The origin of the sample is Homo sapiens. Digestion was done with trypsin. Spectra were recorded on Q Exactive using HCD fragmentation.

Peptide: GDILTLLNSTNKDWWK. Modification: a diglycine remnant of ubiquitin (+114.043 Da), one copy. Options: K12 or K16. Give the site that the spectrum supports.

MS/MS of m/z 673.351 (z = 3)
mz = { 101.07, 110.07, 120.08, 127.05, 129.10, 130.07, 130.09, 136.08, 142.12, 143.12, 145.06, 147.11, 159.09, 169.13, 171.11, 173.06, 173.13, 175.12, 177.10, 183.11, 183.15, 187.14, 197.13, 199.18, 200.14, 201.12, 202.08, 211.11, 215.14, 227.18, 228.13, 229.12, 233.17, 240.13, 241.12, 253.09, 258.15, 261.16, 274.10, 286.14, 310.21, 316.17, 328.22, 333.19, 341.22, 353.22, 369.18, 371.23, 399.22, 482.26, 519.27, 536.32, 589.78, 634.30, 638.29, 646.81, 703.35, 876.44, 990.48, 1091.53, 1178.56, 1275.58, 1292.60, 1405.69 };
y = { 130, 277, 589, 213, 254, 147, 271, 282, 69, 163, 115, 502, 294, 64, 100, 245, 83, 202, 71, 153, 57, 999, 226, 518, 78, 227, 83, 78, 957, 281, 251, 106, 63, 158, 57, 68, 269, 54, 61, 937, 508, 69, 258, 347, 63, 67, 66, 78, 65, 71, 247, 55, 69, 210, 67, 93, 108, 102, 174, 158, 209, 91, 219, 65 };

Result: site K12, GDILTLLNSTNK[GG]DWWK. The ion evidence from y1+ at 147.11, y2+ at 333.19 and y3+ at 519.27 matches a modified K12 and not a modification on K16.

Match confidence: high, 99%
Assignments:
b3+	286.14
ILT-H2O internal	310.21
y1+	147.11
y2+	333.19
imm(W)	159.09
y1-NH3+	130.09
a3+	258.15
ILT internal	328.22
y1-H2O+	129.10
y3+	519.27
b2+	173.06
y9+	1292.60
y4+	634.30
y8+	1178.56
y6+	990.48
y7+	1091.53
a2+	145.06
y10++	703.35
y5+	876.44
y9++	646.81
y9-NH3+	1275.58
a4+	371.23
b5-H2O+	482.26
y8++	589.78
y2-NH3+	316.17
y9-NH3++	638.29
b4+	399.22
y10+	1405.69
LLN internal	341.22